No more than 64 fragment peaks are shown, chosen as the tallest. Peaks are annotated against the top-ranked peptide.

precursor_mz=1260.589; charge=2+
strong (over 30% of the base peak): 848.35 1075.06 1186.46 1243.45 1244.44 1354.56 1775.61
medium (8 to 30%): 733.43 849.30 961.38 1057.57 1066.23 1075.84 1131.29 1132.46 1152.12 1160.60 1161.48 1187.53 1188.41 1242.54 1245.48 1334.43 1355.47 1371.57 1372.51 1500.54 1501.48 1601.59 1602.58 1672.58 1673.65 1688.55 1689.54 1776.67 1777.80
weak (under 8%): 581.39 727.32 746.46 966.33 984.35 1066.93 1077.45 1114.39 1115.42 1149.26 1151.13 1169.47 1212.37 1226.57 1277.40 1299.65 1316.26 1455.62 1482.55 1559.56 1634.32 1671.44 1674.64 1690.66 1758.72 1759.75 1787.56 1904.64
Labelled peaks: 848.35 (y7), 961.38 (y8 +I), 1186.46 (y10 +PQ), 1243.45 (y11 +G), 1371.57 (y12 +Q), 1500.54 (y13 +E), 1601.59 (y14 +T), 1688.55 (y15 +S), 1775.61 (y16 +S), 1904.64 (y17 +E), 1075.06 (y19(2+) +PF), 1160.60 (y21(2+) +GN), 1149.26 (b11), 1277.40 (b12 +Q), 1334.43 (b13 +G), 1559.56 (b15 +PQ), 1672.58 (b16 +I), 1787.56 (b17 +D), 1169.47 (y10-NH3), 1226.57 (y11-NH3), 1482.55 (y13-H2O), 1758.72 (y16-NH3), 727.32 (b7-H2O), 1131.29 (b11-H2O), 849.30 (y7 iso1), 1132.46 (b11-H2O iso1), 1187.53 (y10 iso1), 1244.44 (y11 iso1), 1372.51 (y12 iso1), 1501.48 (y13 iso1), 1602.58 (y14 iso1), 1673.65 (b16 iso1), 1689.54 (y15 iso1), 1776.67 (y16 iso1)
Likeliest peptide: TVGNPFESSTEQGPQIDEEQLSK
Probability: 0.99
Chemical formula: C106H166N28O43 | Theoretical neutral mass: 2519.1664 Da | Source protein: Aldehyde dehydrogenase domain-containing protein (BEMITA_LOCUS7729, A0A9P0ACI8) | Protein's organism: Bemisia tabaci | Neutral mass: 2519.163 Da

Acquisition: The sample analysed here came from Bemisia tabaci. Experimental condition: material: whole adult insects; medium: cotton seedlings. Enzyme: trypsin. The data come from LTQ Orbitrap Velos. Fragment tolerance: 0.5 m/z.